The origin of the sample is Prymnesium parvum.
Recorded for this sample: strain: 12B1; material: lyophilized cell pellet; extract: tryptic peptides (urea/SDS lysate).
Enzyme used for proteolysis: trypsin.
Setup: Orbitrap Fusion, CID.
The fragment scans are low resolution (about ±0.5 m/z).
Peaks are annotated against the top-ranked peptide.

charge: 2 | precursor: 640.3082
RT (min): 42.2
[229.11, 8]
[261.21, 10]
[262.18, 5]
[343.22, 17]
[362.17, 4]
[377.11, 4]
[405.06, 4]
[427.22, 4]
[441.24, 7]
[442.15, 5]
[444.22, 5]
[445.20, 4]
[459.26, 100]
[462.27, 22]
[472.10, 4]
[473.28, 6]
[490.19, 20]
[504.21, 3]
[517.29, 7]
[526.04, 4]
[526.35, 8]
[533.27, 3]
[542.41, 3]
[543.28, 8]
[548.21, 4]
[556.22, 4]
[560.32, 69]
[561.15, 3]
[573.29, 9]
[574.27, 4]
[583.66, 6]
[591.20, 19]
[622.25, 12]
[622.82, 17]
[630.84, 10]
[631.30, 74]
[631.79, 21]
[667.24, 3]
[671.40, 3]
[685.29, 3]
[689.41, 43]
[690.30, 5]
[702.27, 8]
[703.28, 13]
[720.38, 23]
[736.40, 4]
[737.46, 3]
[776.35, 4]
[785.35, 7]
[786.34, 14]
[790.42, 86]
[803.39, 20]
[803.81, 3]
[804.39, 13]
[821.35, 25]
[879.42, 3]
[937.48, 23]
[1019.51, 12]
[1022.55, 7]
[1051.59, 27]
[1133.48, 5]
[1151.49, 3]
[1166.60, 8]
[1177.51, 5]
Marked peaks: y2 at 261.21; y3 at 362.17; y4 at 459.26; y5 at 560.32; y6 at 689.41; y7 at 790.42; y8 at 937.48; y9 at 1051.59; y9++ at 526.35; y10 at 1166.60; b2 at 229.11; b3 at 343.22; b4 at 490.19; b5 at 591.20; b6 at 720.38; b7 at 821.35; b9 at 1019.51; b10 at 1133.48; y4-H2O at 441.24; y5-H2O at 542.41; y5-NH3 at 543.28; y6-H2O at 671.40; b4-NH3 at 473.28; b5-H2O at 573.29; b6-H2O at 702.27; b6-NH3 at 703.28; b7-H2O at 803.39; a4 at 462.27; precursor-H2O++ at 631.30; y5 isotope at 561.15; y6 isotope at 690.30
What it could be:
1. IDNFTETPTNK (very strong)
Mods: none; Cleavages seen: 10 of 10; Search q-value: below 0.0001; Protein match: Nucleolar protein 56 (AB1Y20_023703, A0AB34JFG4); Organism: Prymnesium parvum; Measured neutral mass: 1278.602 Da